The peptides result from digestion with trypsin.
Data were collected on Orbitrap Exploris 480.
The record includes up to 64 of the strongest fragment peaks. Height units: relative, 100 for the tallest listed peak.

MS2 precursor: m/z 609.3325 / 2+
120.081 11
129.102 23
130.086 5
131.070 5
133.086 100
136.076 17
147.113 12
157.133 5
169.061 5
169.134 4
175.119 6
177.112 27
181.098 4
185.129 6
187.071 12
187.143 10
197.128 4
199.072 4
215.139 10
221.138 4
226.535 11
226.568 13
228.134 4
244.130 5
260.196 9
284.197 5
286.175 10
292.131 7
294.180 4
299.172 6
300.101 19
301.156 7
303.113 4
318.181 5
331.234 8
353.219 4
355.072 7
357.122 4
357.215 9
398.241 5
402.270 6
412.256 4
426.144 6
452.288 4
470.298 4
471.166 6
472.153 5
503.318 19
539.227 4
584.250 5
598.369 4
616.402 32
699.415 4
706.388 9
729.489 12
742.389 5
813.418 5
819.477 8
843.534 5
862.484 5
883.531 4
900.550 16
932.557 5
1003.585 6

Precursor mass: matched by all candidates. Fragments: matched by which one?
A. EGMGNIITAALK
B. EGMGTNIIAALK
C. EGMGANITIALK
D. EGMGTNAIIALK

A (EGMGNIITAALK). Per candidate, the matched b and y ions number 10 for A, 7 for B, 6 for C and 6 for D.

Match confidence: high, 99%
Fragment matches: 616.402 -> y6 | 129.102 -> y1-18 | 503.318 -> y5 | 300.101 -> b3-18 | 900.550 -> y9 | 147.113 -> y1 | 187.071 -> b2 | 729.489 -> y7 | 286.175 -> ITA internal | 357.215 -> ITAA internal | 260.196 -> y2 | 331.234 -> y3 | 402.270 -> y4 | 471.166 -> b5-18 | 843.534 -> y8 | 244.130 -> TAA internal | 169.061 -> b2-18 | 398.241 -> GNII internal | 130.086 -> y1-17 | 584.250 -> b6-18 | 472.153 -> b5-17 | 303.113 -> MGN internal | 883.531 -> y9-17 | 357.122 -> b4-18